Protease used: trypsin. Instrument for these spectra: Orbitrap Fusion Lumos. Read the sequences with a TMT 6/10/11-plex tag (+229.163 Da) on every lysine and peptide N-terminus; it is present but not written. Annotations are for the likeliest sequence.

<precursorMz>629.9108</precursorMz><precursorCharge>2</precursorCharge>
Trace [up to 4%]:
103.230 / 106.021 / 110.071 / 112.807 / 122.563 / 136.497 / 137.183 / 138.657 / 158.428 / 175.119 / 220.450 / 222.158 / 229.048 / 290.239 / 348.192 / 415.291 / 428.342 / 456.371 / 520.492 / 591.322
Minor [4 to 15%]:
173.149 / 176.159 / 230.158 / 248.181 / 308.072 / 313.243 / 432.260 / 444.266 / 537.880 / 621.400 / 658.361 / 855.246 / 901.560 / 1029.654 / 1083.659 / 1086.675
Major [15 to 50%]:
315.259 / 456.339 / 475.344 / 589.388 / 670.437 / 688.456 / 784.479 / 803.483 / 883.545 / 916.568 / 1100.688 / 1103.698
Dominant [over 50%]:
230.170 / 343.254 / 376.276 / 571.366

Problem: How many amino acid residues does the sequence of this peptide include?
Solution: Its length is 7 residues.

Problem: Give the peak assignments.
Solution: 230.170 whole tag | 315.259 a1 | 343.254 b1 | 376.276 y1 | 428.342 a2 | 456.339 b2 | 475.344 y2 | 571.366 b3 | 589.388 y3 | 621.400 precursor-17^2+ | 670.437 b4 | 688.456 y4 | 784.479 b5 | 803.483 y5 | 883.545 b6 | 916.568 y6

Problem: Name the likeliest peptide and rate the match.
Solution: ILDVNVK 99%

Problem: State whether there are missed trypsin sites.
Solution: No, none.

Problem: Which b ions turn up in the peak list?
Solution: b1, b2, b3, b4, b5 and b6.

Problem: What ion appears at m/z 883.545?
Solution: The ion observed at m/z 883.545 is b6. It represents the first 6 residues (ILDVNV), charge 1+.

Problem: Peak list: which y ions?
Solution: y1, y2, y3, y4, y5 and y6.